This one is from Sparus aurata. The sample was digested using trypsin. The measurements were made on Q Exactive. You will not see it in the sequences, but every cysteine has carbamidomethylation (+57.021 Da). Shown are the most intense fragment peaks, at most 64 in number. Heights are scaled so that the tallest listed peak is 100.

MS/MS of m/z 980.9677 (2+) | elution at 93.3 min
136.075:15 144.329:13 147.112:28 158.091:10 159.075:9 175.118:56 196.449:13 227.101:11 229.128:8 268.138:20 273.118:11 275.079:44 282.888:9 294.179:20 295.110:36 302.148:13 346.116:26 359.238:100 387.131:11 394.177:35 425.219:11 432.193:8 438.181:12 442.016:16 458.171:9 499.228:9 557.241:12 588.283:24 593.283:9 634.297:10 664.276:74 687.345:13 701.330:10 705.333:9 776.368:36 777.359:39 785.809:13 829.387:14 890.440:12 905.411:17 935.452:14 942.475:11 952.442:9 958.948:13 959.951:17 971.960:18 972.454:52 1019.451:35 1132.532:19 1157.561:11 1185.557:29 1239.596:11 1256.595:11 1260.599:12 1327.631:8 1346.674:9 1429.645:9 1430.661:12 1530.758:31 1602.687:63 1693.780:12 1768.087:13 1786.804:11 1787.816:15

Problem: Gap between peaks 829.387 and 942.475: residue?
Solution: Measured gap 113.088 versus residue mass 113.084: a match to leucine or isoleucine (L/I).

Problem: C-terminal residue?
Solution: Arginine, written R.

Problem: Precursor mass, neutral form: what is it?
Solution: The value is 1959.921 Da, the product of (m/z − 1.00728) and 2.

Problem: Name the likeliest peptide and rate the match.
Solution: [-17.0265]-QRFTGQQINEAACDLAR (99%)

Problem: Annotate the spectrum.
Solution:
- 158.091: y1-NH3
- 159.075: int. TG
- 175.118: y1
- 229.128: y2-NH3
- 268.138: b2
- 359.238: y3
- 499.228: b4-NH3
- 593.283: b10++
- 634.297: y5
- 701.330: b6
- 705.333: y6
- 776.368: y7
- 829.387: b7
- 905.411: y8
- 942.475: b8
- 971.960: prec-H2O++
- 972.454: prec-NH3++
- 1019.451: y9
- 1132.532: y10
- 1157.561: a10
- 1185.557: b10
- 1256.595: b11
- 1260.599: y11
- 1327.631: b12
- 1602.687: b14
- 1693.780: y15
- 1786.804: b16
- 1787.816: b16 isotope

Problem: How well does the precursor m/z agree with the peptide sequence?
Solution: Calc. m/z 980.9683, error -0.6 ppm.